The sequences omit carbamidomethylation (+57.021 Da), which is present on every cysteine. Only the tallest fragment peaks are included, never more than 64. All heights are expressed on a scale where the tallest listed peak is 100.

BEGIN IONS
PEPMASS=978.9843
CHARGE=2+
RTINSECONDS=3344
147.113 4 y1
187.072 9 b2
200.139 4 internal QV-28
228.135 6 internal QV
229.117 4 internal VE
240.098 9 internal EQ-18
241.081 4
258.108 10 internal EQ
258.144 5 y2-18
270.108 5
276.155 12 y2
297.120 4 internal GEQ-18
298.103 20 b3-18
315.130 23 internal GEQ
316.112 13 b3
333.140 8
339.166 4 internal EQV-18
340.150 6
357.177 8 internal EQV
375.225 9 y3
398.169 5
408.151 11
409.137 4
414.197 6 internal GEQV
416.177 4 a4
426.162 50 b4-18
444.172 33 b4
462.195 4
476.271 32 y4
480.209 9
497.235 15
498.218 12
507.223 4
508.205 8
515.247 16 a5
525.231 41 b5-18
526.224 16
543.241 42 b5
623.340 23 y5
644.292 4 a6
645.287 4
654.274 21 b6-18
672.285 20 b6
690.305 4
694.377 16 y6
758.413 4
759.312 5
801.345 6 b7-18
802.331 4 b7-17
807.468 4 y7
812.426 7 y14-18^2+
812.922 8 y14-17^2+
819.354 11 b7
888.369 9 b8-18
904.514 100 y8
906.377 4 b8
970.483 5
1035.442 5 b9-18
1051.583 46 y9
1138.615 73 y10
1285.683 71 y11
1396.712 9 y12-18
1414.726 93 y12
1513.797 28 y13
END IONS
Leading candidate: EGEQVEFSFPLAFTVEK
Confidence: 99%
Close rivals: none close
PTMs: none | Error: +1.2 ppm | Bond coverage: 15 of 16 | Precursor neutral mass: 1955.954 Da | Stretches of unproven order: E1-G2

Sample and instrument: Conditions of this sample: run type: standard. MS2 fragmentation method: HCD. Source: synthetic peptides.